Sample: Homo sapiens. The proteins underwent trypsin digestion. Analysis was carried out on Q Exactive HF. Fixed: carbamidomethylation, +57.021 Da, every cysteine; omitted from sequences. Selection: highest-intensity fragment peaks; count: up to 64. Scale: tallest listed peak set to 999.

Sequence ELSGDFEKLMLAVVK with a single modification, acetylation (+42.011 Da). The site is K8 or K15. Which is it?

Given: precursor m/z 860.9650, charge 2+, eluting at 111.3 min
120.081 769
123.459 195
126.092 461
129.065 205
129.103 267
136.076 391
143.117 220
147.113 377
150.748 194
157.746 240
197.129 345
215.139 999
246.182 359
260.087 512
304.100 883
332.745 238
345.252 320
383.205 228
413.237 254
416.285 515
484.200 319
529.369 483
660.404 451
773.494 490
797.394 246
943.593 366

The answer is K8, corresponding to ELSGDFEK(+42.01)LMLAVVK. Supporting ion data: y4 at 416.285, y5 at 529.369 and y7 at 773.494. Fit: K8, not K15.

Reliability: 0.99
Marked peaks: immonium F = 120.081 | immonium K(ac)-NH3 = 126.092 | y1-H2O = 129.103 | immonium K(ac) = 143.117 | y1 = 147.113 | a2 = 215.139 | y2 = 246.182 | int(SGD) = 260.087 | y3 = 345.252 | int(EK(+42.01)L) = 413.237 | y4 = 416.285 | b5-H2O = 484.200 | y5 = 529.369 | y6 = 660.404 | y7 = 773.494 | y8 = 943.593